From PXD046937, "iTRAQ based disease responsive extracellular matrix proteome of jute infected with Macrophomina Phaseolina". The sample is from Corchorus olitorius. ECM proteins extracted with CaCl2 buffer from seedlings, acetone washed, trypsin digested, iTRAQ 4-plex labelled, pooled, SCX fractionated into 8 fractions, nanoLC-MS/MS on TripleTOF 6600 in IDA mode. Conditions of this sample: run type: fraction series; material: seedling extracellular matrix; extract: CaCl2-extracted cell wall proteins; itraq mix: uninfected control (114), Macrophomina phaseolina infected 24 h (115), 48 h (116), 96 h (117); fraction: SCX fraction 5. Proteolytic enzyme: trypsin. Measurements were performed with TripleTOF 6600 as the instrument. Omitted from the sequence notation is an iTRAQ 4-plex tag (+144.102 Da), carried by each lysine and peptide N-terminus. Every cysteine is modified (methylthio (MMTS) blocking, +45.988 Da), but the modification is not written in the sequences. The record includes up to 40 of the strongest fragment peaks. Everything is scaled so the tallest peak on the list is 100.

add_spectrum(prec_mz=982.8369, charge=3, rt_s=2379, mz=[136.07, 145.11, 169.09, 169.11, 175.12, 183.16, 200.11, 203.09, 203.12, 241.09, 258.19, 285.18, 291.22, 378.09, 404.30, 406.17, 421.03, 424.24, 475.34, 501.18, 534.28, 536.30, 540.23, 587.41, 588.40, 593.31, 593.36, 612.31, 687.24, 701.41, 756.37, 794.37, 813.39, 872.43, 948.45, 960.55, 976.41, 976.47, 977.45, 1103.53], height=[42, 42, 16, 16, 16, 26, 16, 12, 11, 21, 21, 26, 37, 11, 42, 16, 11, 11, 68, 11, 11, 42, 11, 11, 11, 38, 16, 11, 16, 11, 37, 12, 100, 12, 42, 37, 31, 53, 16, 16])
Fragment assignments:
| m/z | ion |
|---|---|
| 291.22 | y1 |
| 404.30 | y2 |
| 475.34 | y3 |
| 960.55 | y8 |
| 258.19 | b1 |
| 593.31 | b4 |
| 756.37 | b5 |
| 813.39 | b6 |
| 136.07 | Imm-Y |
| 145.11 | cleaved tag |
Sequences that fit:
- IYDGYGYPLLTAEEQEDAADLALK (confidence 0.90)
Modified residues: only the fixed ones
Formula: C128[13C]6H204N28[15N]2O44
Calculated mass: 2945.4790 Da
Precursor mass error: +3.4 ppm
Matched intensity: 46%
Observed mass: 2945.489 Da